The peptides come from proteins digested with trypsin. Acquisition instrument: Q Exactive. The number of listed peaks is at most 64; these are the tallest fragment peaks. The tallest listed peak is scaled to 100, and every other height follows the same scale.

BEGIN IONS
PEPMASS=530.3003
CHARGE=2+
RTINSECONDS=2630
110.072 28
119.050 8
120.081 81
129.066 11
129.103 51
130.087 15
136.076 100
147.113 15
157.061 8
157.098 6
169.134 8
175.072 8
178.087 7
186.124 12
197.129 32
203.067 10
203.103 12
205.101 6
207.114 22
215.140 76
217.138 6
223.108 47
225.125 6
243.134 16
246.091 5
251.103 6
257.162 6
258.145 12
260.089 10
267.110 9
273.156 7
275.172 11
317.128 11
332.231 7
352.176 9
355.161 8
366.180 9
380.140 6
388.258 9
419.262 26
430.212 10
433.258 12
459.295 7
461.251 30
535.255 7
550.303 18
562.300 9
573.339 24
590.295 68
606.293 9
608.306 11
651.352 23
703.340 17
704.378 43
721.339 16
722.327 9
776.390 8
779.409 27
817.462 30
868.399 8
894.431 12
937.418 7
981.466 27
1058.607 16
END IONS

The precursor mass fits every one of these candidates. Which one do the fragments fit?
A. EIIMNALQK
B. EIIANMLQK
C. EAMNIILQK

Option: A; peptide: EIIMNALQK.

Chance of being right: 99%
Fragment matches: 129.10 [y1-H2O]; 130.09 [y1-NH3]; 147.11 [y1]; 215.14 [a2]; 225.13 [b2-H2O]; 243.13 [b2]; 257.16 [y2-H2O]; 258.15 [y2-NH3]; 275.17 [y2]; 317.13 [internal-MNA]; 388.26 [y3]; 430.21 [internal-IMNA]; 459.30 [y4]; 573.34 [y5]; 704.38 [y6]; 817.46 [y7]
Likely interfering peptide: EIVHEMFSYSDGATMSGKK/4 at m/z 530.00, with 332.23 [y3]; 419.26 [y4]; 550.30 [y5]; 608.31 [b5]; 651.35 [y6]; 779.41 [y8]; 894.43 [y9]; 981.47 [y10]